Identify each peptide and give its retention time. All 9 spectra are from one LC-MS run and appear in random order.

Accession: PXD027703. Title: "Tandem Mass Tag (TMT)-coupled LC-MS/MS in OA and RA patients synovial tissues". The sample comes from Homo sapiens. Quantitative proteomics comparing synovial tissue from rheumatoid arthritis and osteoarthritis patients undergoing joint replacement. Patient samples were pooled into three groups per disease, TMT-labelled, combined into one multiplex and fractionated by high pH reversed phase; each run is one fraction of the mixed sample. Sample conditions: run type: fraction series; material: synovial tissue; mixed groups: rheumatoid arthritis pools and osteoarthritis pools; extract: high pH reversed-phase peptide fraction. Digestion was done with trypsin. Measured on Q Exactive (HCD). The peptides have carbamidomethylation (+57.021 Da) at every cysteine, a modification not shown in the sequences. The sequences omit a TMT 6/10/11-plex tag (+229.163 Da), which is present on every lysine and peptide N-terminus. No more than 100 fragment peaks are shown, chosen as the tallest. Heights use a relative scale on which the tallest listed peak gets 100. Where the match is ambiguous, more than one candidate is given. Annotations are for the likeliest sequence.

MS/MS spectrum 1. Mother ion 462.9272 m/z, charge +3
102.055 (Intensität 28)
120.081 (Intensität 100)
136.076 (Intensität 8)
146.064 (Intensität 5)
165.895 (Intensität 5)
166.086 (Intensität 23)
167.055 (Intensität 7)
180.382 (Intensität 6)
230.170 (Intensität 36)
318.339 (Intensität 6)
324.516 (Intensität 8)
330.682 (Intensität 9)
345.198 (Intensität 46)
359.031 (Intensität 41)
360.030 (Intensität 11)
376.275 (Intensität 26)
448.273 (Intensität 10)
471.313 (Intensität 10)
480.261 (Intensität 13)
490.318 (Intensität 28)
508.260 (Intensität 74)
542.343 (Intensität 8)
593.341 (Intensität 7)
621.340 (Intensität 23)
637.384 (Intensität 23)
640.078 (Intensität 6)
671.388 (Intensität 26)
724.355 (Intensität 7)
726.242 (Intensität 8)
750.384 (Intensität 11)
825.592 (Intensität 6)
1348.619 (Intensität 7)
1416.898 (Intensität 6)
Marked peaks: 102.055 -> imm. E | 120.081 -> imm. F | 136.076 -> imm. Y | 230.170 -> intact tag | 345.198 -> b(1)+ | 376.275 -> y(1)+ | 480.261 -> a(2)+ | 490.318 -> y(2)+ | 508.260 -> b(2)+ | 593.341 -> a(3)+ | 621.340 -> b(3)+ | 637.384 -> y(3)+ | 750.384 -> b(4)+
ID: DYIEFNK
Confidence: secure
Lower-ranked matches: -
RT: 34.0 min

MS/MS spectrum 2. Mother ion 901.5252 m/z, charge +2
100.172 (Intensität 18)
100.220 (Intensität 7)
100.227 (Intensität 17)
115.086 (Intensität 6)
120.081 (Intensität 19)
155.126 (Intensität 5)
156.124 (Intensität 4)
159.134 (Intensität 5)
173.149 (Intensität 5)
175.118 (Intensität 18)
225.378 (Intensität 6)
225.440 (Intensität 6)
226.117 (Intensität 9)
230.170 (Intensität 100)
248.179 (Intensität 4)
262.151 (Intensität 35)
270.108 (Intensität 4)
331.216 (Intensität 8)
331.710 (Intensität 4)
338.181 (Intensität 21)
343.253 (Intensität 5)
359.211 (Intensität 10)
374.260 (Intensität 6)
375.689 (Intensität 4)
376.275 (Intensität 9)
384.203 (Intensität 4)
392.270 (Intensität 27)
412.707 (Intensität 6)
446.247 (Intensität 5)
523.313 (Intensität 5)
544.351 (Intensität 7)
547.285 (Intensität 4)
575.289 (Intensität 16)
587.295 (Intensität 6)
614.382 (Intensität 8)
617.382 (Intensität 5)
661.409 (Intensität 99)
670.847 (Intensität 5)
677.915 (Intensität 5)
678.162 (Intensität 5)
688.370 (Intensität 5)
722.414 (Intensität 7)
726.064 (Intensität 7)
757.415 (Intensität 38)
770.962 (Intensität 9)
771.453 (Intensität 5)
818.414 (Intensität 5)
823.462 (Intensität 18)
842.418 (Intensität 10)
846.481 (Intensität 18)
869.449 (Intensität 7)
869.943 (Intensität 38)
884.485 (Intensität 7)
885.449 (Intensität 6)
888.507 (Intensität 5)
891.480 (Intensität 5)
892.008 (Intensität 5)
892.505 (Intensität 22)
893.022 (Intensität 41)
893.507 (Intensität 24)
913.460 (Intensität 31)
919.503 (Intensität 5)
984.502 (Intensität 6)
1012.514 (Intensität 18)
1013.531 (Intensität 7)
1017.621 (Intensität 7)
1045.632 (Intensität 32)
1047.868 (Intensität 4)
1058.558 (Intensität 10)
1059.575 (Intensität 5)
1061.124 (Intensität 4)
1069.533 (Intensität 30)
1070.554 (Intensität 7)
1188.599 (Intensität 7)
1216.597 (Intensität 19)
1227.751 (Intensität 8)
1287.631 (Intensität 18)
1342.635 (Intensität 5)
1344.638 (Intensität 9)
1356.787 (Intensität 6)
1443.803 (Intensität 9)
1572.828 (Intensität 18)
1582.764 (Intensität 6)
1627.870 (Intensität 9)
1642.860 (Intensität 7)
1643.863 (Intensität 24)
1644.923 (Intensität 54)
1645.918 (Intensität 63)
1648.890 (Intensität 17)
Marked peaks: 175.118 -> y(1)+ | 230.170 -> intact tag | 262.151 -> y(2)+ | 331.216 -> a(1)+ | 359.211 -> b(1)+ | 446.247 -> b(2)+ | 547.285 -> y(5)+ | 575.289 -> b(3)+ | 614.382 -> y(9)++ | 677.915 -> b(8)++ | 688.370 -> b(4)+ | 722.414 -> y(11)++ | 757.415 -> y(7)+ | 770.962 -> b(10)++ | 892.505 -> p-H2O++ | 893.022 -> p-NH3++ | 1045.632 -> b(5)+ | 1227.751 -> y(9)+ | 1356.787 -> y(10)+
ID: ESELKPLVGESR
Confidence: secure
Lower-ranked matches: -
RT: 27.2 min

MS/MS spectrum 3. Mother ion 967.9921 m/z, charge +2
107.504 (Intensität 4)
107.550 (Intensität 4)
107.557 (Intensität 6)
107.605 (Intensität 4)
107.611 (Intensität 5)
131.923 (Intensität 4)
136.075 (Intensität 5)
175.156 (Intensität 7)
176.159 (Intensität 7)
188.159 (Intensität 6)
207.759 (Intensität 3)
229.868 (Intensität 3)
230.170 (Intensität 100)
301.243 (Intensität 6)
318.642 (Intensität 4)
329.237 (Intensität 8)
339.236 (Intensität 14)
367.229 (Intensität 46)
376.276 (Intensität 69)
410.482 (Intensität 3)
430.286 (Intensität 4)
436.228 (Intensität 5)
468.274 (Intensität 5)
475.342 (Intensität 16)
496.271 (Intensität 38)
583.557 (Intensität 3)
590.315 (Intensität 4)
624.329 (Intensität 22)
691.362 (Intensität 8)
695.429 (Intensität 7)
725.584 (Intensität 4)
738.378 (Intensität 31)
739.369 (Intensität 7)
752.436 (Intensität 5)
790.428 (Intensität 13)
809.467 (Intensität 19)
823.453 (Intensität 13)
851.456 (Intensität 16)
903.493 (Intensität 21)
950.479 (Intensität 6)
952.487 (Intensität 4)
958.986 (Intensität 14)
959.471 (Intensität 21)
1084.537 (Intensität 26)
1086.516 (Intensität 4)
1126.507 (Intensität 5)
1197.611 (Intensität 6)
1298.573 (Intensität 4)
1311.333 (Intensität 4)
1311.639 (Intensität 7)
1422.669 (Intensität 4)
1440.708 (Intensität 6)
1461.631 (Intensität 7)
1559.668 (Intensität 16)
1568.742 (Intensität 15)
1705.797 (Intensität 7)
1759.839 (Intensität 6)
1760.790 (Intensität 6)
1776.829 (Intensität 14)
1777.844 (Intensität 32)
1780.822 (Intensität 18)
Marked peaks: 136.075 -> imm. Y | 230.170 -> intact tag | 339.236 -> a(1)+ | 367.229 -> b(1)+ | 376.276 -> y(1)+ | 468.274 -> a(2)+ | 475.342 -> y(2)+ | 496.271 -> b(2)+ | 624.329 -> b(3)+ | 695.429 -> y(4)+ | 738.378 -> b(4)+ | 809.467 -> y(6)+ | 851.456 -> b(5)+ | 952.487 -> y(7)-NH3+ | 958.986 -> p-H2O++ | 959.471 -> p-NH3++ | 1084.537 -> y(8)+ | 1126.507 -> b(7)+ | 1197.611 -> y(9)+ | 1311.639 -> y(10)+ | 1422.669 -> y(11)-NH3+ | 1568.742 -> y(12)+
ID: HEQNIDCGGGYVK
Confidence: secure
Lower-ranked matches: -
RT: 18.5 min

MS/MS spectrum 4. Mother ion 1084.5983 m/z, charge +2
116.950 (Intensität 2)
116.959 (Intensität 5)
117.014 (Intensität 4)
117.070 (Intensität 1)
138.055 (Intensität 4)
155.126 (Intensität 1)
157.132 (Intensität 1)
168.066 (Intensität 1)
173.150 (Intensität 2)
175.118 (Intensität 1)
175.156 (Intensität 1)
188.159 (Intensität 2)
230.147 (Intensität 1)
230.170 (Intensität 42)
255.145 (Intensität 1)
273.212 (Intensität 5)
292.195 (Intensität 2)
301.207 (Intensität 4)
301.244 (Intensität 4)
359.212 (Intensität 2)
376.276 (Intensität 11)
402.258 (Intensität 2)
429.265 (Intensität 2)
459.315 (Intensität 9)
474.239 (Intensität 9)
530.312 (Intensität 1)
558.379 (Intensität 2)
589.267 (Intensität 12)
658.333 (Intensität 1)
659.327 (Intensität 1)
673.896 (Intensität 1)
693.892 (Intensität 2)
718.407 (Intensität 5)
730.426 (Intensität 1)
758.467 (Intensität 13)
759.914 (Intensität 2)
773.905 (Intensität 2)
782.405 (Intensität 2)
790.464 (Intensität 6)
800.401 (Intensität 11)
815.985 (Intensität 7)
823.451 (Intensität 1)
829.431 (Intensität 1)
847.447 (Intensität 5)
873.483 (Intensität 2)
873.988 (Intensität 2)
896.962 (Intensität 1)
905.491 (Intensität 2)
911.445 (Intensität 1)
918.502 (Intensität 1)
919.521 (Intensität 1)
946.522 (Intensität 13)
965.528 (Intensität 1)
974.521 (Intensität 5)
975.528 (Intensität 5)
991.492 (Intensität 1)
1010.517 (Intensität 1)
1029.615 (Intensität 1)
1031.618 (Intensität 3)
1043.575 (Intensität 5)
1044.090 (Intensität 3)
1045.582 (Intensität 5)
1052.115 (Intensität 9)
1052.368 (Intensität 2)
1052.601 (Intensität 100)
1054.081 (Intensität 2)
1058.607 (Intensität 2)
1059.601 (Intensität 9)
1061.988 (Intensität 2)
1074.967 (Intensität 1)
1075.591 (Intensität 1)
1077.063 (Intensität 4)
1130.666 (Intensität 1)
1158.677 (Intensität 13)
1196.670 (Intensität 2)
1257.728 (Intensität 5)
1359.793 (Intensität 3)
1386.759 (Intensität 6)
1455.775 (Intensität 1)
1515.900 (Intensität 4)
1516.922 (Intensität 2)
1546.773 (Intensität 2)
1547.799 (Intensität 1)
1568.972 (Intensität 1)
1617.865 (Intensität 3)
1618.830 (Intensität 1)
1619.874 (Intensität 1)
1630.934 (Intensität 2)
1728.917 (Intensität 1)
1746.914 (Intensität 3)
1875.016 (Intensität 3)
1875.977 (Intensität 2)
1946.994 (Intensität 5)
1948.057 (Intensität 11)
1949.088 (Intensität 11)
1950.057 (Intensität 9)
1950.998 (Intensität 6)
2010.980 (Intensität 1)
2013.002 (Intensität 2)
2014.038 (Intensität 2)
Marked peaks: 230.170 -> intact tag | 359.212 -> b(1)+ | 376.276 -> y(1)+ | 459.315 -> y(2)-CH4SO+ | 474.239 -> b(2)+ | 558.379 -> y(3)-CH4SO+ | 589.267 -> b(3)+ | 693.892 -> b(8)++ | 718.407 -> y(4)-CH4SO+ | 758.467 -> y(9)-CH4SO++ | 773.905 -> b(9)++ | 782.405 -> y(4)+ | 790.464 -> y(9)++ | 823.451 -> b(10)++ | 847.447 -> y(5)-CH4SO+ | 896.962 -> b(11)++ | 905.491 -> y(11)++ | 911.445 -> y(5)+ | 946.522 -> b(4)+ | 1010.517 -> y(6)+ | 1045.582 -> y(7)-CH4SO+ | 1052.601 -> p-CH4SO++ | 1059.601 -> b(5)+ | 1075.591 -> p-H2O++ | 1158.677 -> b(6)+ | 1257.728 -> b(7)+ | 1728.917 -> b(11)-CH4SO+
ID: EDDKLVVECVM[Oxidation]K
Confidence: secure
Lower-ranked matches: -
RT: 30.9 min

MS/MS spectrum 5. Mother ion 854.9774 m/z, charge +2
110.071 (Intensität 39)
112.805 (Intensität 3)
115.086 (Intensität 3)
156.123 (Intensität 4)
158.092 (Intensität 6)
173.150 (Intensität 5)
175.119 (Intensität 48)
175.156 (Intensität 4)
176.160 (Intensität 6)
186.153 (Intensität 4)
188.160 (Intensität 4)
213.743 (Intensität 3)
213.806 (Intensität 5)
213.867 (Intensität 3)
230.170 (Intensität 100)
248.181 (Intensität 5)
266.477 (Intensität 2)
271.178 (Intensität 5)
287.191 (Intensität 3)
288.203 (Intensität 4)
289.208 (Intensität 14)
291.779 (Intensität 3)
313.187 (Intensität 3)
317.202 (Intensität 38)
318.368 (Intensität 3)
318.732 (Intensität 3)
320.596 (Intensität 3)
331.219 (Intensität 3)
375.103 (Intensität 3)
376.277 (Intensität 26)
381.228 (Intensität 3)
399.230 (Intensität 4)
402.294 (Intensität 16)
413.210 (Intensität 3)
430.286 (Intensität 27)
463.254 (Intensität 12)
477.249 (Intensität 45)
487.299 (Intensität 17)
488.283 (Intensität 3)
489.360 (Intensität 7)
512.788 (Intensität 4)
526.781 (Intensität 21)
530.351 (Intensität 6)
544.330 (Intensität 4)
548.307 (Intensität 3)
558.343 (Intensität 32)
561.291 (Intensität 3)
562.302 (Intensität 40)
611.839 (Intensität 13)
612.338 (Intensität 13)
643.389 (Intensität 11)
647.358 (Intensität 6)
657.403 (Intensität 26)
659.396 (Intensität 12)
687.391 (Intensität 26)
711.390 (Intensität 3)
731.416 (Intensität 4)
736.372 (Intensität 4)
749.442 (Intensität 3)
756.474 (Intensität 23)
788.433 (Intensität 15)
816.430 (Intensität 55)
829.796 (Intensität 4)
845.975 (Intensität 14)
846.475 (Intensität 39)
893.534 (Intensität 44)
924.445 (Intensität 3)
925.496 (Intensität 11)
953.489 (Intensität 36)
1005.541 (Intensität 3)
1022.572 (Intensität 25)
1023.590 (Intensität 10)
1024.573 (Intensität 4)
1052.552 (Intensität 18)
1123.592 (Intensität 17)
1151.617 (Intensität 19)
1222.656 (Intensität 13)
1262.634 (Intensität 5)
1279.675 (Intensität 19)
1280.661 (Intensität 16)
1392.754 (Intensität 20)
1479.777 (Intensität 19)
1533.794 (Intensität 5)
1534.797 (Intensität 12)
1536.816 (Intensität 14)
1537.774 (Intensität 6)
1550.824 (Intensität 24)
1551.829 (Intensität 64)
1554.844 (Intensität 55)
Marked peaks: 110.071 -> imm. H | 158.092 -> y(1)-NH3+ | 175.119 -> y(1)+ | 230.170 -> intact tag | 271.178 -> y(2)-NH3+ | 288.203 -> y(2)+ | 289.208 -> a(1)+ | 313.187 -> internal-AQL | 317.202 -> b(1)+ | 399.230 -> y(3)-NH3+ | 402.294 -> a(2)+ | 430.286 -> b(2)+ | 477.249 -> b(6)++ | 487.299 -> y(4)+ | 526.781 -> b(7)++ | 530.351 -> a(3)+ | 558.343 -> b(3)+ | 562.302 -> b(8)++ | 611.839 -> b(9)++ | 612.338 -> b(9)++ 13C | 647.358 -> b(10)++ | 657.403 -> y(6)+ | 659.396 -> a(4)+ | 687.391 -> b(4)+ | 711.390 -> b(11)++ | 756.474 -> y(7)+ | 788.433 -> a(5)+ | 816.430 -> b(5)+ | 845.975 -> p-H2O++ | 846.475 -> p-NH3++ | 893.534 -> y(8)+ | 925.496 -> a(6)+ | 953.489 -> b(6)+ | 1005.541 -> y(9)-NH3+ | 1022.572 -> y(9)+ | 1052.552 -> b(7)+ | 1123.592 -> b(8)+ | 1151.617 -> y(10)+ | 1222.656 -> b(9)+ | 1262.634 -> y(11)-NH3+ | 1279.675 -> y(11)+ | 1392.754 -> y(12)+
ID: SLQEEHVAVAQLR
Confidence: secure
Lower-ranked matches: -
RT: 25.5 min

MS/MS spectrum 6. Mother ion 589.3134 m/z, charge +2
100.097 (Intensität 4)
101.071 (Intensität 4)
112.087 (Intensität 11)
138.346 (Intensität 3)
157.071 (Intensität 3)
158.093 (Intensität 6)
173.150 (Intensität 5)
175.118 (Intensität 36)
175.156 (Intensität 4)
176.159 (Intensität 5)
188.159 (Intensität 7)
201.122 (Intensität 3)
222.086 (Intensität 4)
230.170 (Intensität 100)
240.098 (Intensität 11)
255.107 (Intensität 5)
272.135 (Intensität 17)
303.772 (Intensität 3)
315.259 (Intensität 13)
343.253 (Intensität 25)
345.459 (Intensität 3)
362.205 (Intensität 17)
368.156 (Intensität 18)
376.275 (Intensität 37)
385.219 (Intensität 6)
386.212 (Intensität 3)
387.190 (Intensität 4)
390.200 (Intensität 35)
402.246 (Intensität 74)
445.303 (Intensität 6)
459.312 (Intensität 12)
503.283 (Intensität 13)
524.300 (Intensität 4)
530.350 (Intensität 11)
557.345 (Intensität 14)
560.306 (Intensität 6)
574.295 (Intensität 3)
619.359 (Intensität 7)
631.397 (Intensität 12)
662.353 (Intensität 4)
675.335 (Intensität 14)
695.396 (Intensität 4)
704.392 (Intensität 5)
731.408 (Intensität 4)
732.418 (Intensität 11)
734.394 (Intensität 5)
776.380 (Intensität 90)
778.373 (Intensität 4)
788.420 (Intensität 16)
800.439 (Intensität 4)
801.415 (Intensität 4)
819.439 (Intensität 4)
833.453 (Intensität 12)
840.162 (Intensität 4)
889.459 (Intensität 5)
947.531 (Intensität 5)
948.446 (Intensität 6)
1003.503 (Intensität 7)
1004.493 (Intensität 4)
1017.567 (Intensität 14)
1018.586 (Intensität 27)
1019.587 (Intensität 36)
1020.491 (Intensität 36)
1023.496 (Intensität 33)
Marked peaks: 112.087 -> imm. R-NH3 | 158.093 -> y(1)-NH3+ | 175.118 -> y(1)+ | 230.170 -> intact tag | 272.135 -> y(2)-NH3+ | 362.205 -> a(1)+ | 385.219 -> y(3)-NH3+ | 390.200 -> b(1)+ | 402.246 -> y(3)+ | 503.283 -> b(2)+ | 560.306 -> b(3)+ | 675.335 -> y(6)+ | 776.380 -> b(5)+ | 788.420 -> y(7)+ | 889.459 -> b(6)+ | 1003.503 -> b(7)+
ID: CIGTDLNR
Confidence: secure
Lower-ranked matches: -
RT: 19.4 min

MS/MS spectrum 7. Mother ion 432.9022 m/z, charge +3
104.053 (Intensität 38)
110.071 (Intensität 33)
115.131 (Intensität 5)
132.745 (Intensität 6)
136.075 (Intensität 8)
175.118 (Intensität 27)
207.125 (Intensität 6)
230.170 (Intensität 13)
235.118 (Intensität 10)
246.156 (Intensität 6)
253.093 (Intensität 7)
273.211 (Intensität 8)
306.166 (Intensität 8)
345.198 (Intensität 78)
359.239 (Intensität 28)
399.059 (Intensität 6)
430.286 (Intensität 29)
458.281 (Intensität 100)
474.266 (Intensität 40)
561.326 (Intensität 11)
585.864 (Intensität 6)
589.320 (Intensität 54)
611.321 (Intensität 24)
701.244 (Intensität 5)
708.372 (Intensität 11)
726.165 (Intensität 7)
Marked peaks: 104.053 -> imm. M | 110.071 -> imm. H | 175.118 -> y(1)+ | 207.125 -> internal-PH-CO | 230.170 -> intact tag | 235.118 -> internal-PH | 246.156 -> y(2)+ | 253.093 -> internal-HD | 306.166 -> y(5)++ | 345.198 -> b(1)+ | 359.239 -> y(3)+ | 430.286 -> a(2)+ | 458.281 -> b(2)+ | 474.266 -> y(4)+ | 561.326 -> a(3)+ | 589.320 -> b(3)+ | 611.321 -> y(5)+ | 708.372 -> y(6)+
ID: DLMPHDLAR
Confidence: secure
Lower-ranked matches: -
RT: 25.0 min

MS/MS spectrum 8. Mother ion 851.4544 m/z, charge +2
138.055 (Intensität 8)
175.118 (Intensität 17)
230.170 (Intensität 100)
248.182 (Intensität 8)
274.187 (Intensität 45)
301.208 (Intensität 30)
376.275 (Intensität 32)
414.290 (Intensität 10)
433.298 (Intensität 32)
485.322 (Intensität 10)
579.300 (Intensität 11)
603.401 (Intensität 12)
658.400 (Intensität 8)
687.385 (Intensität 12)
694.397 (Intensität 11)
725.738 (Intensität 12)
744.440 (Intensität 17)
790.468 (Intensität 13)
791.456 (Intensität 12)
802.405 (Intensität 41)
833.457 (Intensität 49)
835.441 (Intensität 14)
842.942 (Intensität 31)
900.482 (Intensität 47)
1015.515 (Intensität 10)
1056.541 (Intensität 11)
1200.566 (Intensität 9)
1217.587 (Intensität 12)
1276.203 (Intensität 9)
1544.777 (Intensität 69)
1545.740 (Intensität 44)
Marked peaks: 230.170 -> intact tag | 301.208 -> b(1)+ | 376.275 -> y(1)+ | 414.290 -> b(2)+ | 485.322 -> b(3)+ | 603.401 -> y(3)+ | 687.385 -> b(5)+ | 802.405 -> b(6)+ | 842.942 -> p-NH3++ | 900.482 -> y(5)+ | 1015.515 -> y(6)+ | 1200.566 -> y(8)-NH3+ | 1217.587 -> y(8)+
ID: ALASDDHCNLK
Confidence: secure
Lower-ranked matches: -
RT: 18.9 min

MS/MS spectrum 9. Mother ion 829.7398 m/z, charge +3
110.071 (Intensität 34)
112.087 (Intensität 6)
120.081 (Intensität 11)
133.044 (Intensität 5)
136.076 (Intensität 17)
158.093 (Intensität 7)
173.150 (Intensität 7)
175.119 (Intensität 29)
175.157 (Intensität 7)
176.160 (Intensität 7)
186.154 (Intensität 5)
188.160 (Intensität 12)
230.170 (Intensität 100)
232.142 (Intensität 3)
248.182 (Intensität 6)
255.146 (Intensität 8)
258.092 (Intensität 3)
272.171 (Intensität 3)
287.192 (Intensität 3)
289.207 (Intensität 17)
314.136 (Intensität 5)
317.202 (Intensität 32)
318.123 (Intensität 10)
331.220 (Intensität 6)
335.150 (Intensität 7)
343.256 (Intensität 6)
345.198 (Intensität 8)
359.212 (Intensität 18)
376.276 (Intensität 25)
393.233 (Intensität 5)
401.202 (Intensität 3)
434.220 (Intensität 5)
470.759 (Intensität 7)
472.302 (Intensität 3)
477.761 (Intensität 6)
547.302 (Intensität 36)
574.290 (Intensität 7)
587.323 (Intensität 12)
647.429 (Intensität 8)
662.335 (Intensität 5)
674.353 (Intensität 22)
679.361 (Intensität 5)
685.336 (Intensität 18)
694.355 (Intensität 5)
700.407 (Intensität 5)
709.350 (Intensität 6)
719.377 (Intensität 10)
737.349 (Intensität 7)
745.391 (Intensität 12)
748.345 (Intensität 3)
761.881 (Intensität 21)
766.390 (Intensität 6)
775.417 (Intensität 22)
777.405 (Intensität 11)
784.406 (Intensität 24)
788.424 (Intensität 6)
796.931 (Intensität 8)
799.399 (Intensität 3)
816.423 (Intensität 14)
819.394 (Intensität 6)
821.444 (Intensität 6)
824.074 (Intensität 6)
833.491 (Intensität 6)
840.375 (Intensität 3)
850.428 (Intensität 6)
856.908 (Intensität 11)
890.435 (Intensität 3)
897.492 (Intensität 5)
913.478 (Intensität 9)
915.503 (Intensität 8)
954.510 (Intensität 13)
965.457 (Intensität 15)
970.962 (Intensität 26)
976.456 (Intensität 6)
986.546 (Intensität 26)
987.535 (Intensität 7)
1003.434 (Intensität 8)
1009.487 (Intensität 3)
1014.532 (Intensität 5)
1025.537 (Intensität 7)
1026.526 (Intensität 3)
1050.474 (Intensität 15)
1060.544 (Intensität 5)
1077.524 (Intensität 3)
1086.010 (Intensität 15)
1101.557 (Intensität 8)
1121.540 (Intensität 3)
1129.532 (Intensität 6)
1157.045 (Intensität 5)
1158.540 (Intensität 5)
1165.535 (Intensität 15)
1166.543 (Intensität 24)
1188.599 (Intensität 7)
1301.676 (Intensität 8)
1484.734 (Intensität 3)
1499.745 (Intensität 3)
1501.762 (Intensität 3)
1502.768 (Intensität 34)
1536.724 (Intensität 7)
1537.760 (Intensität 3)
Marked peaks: 112.087 -> imm. R-NH3 | 133.044 -> imm. C(cam) | 136.076 -> imm. Y | 158.093 -> y(1)-NH3+ | 175.119 -> y(1)+ | 230.170 -> intact tag | 289.207 -> a(1)+ | 317.202 -> b(1)+ | 318.123 -> y(2)-NH3+ | 335.150 -> y(2)+ | 434.220 -> y(3)+ | 547.302 -> y(4)+ | 574.290 -> b(3)+ | 662.335 -> y(5)+ | 709.350 -> a(4)+ | 719.377 -> b(8)++ | 737.349 -> b(4)+ | 748.345 -> internal-DKDC | 761.881 -> y(10)++ | 775.417 -> y(6)+ | 799.399 -> b(9)++ | 819.394 -> y(11)++ | 824.074 -> p-NH3+++ | 850.428 -> b(5)+ | 856.908 -> b(10)++ | 890.435 -> y(7)+ | 965.457 -> b(6)+ | 970.962 -> b(12)++ | 1050.474 -> y(8)+ | 1086.010 -> y(15)++ | 1157.045 -> b(15)++
ID: SPCYIDKDCDLDIVCR
Confidence: secure
Lower-ranked matches: -
RT: 34.9 min